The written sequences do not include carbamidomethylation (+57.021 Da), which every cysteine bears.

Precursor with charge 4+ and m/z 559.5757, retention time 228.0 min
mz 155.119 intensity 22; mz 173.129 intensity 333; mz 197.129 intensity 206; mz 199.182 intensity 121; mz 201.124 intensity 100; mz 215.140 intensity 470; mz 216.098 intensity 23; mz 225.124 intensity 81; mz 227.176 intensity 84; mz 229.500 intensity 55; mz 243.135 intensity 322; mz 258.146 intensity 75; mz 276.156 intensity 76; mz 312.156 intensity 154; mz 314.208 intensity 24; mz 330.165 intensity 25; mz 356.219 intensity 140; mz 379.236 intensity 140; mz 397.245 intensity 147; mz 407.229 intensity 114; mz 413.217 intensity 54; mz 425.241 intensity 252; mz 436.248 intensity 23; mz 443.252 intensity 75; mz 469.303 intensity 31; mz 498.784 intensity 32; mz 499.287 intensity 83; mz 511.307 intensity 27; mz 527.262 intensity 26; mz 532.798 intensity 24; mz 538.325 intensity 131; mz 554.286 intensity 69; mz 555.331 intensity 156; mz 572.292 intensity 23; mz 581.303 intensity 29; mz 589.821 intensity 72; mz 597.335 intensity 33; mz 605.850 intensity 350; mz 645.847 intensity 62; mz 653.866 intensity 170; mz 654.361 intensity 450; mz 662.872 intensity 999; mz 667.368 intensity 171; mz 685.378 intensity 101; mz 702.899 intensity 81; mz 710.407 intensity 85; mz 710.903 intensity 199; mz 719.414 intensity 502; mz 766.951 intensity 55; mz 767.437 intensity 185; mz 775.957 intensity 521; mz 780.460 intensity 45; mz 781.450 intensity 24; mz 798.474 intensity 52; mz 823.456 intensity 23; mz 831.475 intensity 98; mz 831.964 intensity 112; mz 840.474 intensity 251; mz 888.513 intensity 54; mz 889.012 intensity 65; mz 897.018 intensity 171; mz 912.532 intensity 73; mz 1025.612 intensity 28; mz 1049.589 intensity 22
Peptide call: ELSILELLNTLLRTVNHEK, probability 0.99
Mods: none
Monoisotopic mass: 2234.2634 Da
Backbone bonds with an ion: 13 of 18
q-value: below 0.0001
From protein: Myb-binding protein 1A (Mybbp1a, Q7TPV4)
Organism: Mus musculus
Measured neutral mass: 2234.274 Da
Annotation:
mz 155.119 intensity 22 [?]; mz 173.129 intensity 333 [internal LS-CO]; mz 197.129 intensity 206 [?]; mz 199.182 intensity 121 [internal IL-CO]; mz 201.124 intensity 100 [internal LS]; mz 215.140 intensity 470 [a2]; mz 216.098 intensity 23 [internal NT]; mz 225.124 intensity 81 [b2-H2O]; mz 227.176 intensity 84 [internal IL]; mz 229.500 intensity 55 [?]; mz 243.135 intensity 322 [b2]; mz 258.146 intensity 75 [y2-H2O]; mz 276.156 intensity 76 [y2]; mz 312.156 intensity 154 [b3-H2O]; mz 314.208 intensity 24 [internal LSI]; mz 330.165 intensity 25 [b3]; mz 356.219 intensity 140 [internal ILE]; mz 379.236 intensity 140 [?]; mz 397.245 intensity 147 [?]; mz 407.229 intensity 114 [?]; mz 413.217 intensity 54 [y3]; mz 425.241 intensity 252 [b4-H2O]; mz 436.248 intensity 23 [?]; mz 443.252 intensity 75 [b4]; mz 469.303 intensity 31 [internal ILEL]; mz 498.784 intensity 32 [y8^2+]; mz 499.287 intensity 83 [?]; mz 511.307 intensity 27 [?]; mz 527.262 intensity 26 [y4]; mz 532.798 intensity 24 [?]; mz 538.325 intensity 131 [b5-H2O]; mz 554.286 intensity 69 [?]; mz 555.331 intensity 156 [y9^2+]; mz 572.292 intensity 23 [?]; mz 581.303 intensity 29 [?]; mz 589.821 intensity 72 [?]; mz 597.335 intensity 33 [y10-NH3^2+]; mz 605.850 intensity 350 [y10^2+]; mz 645.847 intensity 62 [?]; mz 653.866 intensity 170 [y11-H2O^2+]; mz 654.361 intensity 450 [y11-NH3^2+]; mz 662.872 intensity 999 [y11^2+]; mz 667.368 intensity 171 [b6-H2O]; mz 685.378 intensity 101 [b6]; mz 702.899 intensity 81 [?]; mz 710.407 intensity 85 [y12-H2O^2+]; mz 710.903 intensity 199 [y12-NH3^2+]; mz 719.414 intensity 502 [y12^2+]; mz 766.951 intensity 55 [y13-H2O^2+]; mz 767.437 intensity 185 [y13-NH3^2+]; mz 775.957 intensity 521 [y13^2+]; mz 780.460 intensity 45 [b7-H2O]; mz 781.450 intensity 24 [?]; mz 798.474 intensity 52 [?]; mz 823.456 intensity 23 [?]; mz 831.475 intensity 98 [y14-H2O^2+]; mz 831.964 intensity 112 [y14-NH3^2+]; mz 840.474 intensity 251 [y14^2+]; mz 888.513 intensity 54 [y15-NH3^2+]; mz 889.012 intensity 65 [y15-NH3^2+ isotope]; mz 897.018 intensity 171 [y15^2+]; mz 912.532 intensity 73 [?]; mz 1025.612 intensity 28 [?]; mz 1049.589 intensity 22 [?]

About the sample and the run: organism=Mus musculus. Proteins extracted in 4% SDS, acetone precipitated, reduced/alkylated, LysC/trypsin digested, SDB-RPS StageTip desalted; Easy nLC 1000 with 50 cm C18 column, 240 min gradient, Q Exactive Plus DDA top10 HCD; MaxQuant LFQ. Recorded for this sample: material: primary hepatocytes; genotype: liver-specific Cluh knockout. Protein digestion was performed with trypsin. Fragmentation | HCD.